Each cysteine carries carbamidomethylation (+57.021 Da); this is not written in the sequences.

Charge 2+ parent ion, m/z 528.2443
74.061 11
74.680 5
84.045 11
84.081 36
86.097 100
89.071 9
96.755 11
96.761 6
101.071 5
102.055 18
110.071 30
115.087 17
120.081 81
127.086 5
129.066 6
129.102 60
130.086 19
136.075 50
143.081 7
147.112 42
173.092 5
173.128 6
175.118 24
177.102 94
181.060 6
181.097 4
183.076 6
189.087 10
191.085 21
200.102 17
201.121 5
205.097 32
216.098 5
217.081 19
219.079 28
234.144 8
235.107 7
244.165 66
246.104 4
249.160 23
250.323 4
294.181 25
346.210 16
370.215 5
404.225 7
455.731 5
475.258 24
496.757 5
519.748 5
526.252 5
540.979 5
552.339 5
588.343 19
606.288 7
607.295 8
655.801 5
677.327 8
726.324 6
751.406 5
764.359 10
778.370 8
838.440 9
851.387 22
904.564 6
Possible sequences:
  GFSSAMEAGAK (0.99)
PTMs: none
Monoisotopic mass: 1054.4753 Da
Error: -1.2 ppm
Explained intensity: 42%
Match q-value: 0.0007
Measured neutral mass: 1054.474 Da
Labelled peaks:
84.045	E-H2O immonium
84.081	K-NH3 immonium
102.055	E immonium
120.081	F immonium
129.102	y1-H2O
130.086	y1-NH3
147.112	y1
177.102	a2
200.102	int. AGA
201.121	y2-NH3
205.097	b2
346.210	y4
606.288	y6
677.327	y7
764.359	y8
851.387	y9

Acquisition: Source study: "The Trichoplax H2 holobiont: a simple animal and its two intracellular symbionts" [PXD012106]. Sample source (organism): Trichoplax sp. H2. Sample conditions: material: whole animals. Cleavage enzyme: trypsin. The fragmentation method was HCD, and the measurements were made on Q Exactive.